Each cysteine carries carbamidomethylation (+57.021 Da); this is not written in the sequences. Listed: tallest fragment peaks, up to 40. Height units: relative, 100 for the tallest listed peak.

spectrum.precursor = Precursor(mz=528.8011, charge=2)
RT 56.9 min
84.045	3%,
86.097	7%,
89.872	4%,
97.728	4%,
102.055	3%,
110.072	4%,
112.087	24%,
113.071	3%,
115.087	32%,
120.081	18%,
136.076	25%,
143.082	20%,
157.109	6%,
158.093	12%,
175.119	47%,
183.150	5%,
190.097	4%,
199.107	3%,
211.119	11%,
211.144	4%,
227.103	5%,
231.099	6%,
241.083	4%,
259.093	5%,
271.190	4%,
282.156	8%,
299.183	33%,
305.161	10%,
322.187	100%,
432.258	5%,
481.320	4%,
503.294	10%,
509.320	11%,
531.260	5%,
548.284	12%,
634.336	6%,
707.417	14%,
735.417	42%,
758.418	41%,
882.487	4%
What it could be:
- AARPLPEFR (almost certain)
Elemental formula: C48H77N15O12
Calculated mass: 1055.5876 Da
Share of listed intensity explained: 83%
Cleavages seen: 5 of 8
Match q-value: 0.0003
From protein: Uncharacterized protein (CHLRE_07g322500v5, A8I7A8)
Position in protein: 205-213
Taxon: Chlamydomonas reinhardtii
Residues whose order the peaks leave open: P4-L5, P6-E7
Matched peaks:
175.119,y(1)
322.187,y(2)
548.284,y(4)
758.418,y(6)
143.082,b(2)
299.183,b(3)
509.320,b(5)
735.417,b(7)
882.487,b(8)
157.109,y(1)-H2O
158.093,y(1)-NH3
305.161,y(2)-NH3
531.260,y(4)-NH3
282.156,b(3)-NH3
115.087,a(2)
271.190,a(3)
707.417,a(7)
183.150,internal PL-CO
199.107,internal PE-CO
211.144,internal PL
227.103,internal PE
84.045,E-H2O immonium
86.097,L/I immonium
102.055,E immonium
112.087,R-NH3 immonium
120.081,F immonium

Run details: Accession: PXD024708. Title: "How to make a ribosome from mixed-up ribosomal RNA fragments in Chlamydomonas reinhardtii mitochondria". organism=Chlamydomonas reinhardtii. Digestion: trypsin. Data acquired on Q Exactive.